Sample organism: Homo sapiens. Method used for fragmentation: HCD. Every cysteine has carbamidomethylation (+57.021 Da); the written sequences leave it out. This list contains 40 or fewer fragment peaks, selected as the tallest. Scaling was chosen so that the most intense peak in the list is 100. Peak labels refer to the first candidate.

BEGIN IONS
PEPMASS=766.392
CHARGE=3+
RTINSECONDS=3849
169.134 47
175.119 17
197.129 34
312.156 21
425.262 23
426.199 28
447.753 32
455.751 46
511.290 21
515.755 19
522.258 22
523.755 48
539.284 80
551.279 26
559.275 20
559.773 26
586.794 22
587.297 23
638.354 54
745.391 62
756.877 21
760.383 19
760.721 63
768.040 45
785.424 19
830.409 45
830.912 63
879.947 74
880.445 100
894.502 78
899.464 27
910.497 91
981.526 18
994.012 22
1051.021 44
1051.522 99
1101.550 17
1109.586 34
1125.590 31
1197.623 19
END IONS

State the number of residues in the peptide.
It contains 21 residues.

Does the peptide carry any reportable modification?
Yes, as follows: oxidation on M16.

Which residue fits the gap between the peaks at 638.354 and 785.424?
The observed gap, 147.070, agrees with the residue mass of phenylalanine (F), 147.068.

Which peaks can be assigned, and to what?
169.134: a2
175.119: y1
197.129: b2
312.156: b3
425.262: y3
426.199: b4
455.751: y7²⁺
511.290: a5
522.258: b5-NH3
539.284: b5
638.354: b6
756.877: y14²⁺
760.383: precursor-H2O³⁺
760.721: precursor-NH3³⁺
785.424: b7
830.409: y15²⁺
830.912: y15²⁺ M+1
879.947: y16²⁺
880.445: y16²⁺ M+1
899.464: b8
910.497: y7
981.526: y8
1051.021: y19²⁺
1051.522: y19²⁺ M+1
1101.550: b10
1125.590: y10

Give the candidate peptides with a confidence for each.
PVDNIVFNMAAGSAPM[+15.9949]QLHLR
Certainty: 98%
Not ruled out: n/a

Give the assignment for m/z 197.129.
The peak at m/z 197.129 comes from b2, that is, the first 2 residues (PV), charge 1+.

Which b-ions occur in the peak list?
b2, b3, b4, b5, b6, b7, b8 and b10.